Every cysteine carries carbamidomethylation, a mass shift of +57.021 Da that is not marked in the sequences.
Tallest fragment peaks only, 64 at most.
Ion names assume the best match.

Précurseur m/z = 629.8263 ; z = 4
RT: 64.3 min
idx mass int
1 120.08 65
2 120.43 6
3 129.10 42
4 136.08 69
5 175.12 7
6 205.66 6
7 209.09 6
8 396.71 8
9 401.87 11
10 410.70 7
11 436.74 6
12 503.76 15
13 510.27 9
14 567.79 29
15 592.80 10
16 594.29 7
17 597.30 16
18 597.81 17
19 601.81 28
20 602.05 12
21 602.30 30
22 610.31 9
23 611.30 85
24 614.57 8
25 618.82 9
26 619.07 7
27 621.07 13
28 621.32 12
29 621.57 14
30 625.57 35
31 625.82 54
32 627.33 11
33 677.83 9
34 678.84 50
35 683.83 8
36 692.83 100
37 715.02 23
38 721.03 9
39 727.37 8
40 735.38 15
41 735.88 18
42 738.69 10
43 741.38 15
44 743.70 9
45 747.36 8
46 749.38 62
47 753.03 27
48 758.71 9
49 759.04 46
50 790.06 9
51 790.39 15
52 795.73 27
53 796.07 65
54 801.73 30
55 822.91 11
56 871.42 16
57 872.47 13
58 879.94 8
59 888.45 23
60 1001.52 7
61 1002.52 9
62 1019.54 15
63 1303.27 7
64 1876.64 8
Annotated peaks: 872.47 = y7+; 436.74 = y7++; 1019.54 = y8+; 510.27 = y8++; 410.70 = b6++; 503.76 = b8++; 567.79 = b9++; 611.30 = b10++; 692.83 = b11++; 749.38 = b12++; 822.91 = b13++; 879.94 = b14++; 715.02 = b17+++; 753.03 = b18+++; 795.73 = b19+++; 1002.52 = y8-NH3+; 602.30 = b10-H2O++; 683.83 = b11-H2O++; 871.42 = b14-NH3++; 625.57 = p-NH3++++; 120.08 = F immonium; 136.08 = Y immonium; 625.82 = p-NH3++++ 13C; 796.07 = b19+++ 13C
Interpretation: TNRRYESVQSYLFNNRNNKI
Certainty: 99%
Also possible: nothing close
Chemical formula: C108H170N36O34 | Error: +3.2 ppm | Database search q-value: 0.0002 | Precursor neutral mass: 2515.276 Da

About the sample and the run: Digestion of the proteins employed Asp-N. The mass spectrometer used was Orbitrap Exploris 480, with HCD as the fragmentation method.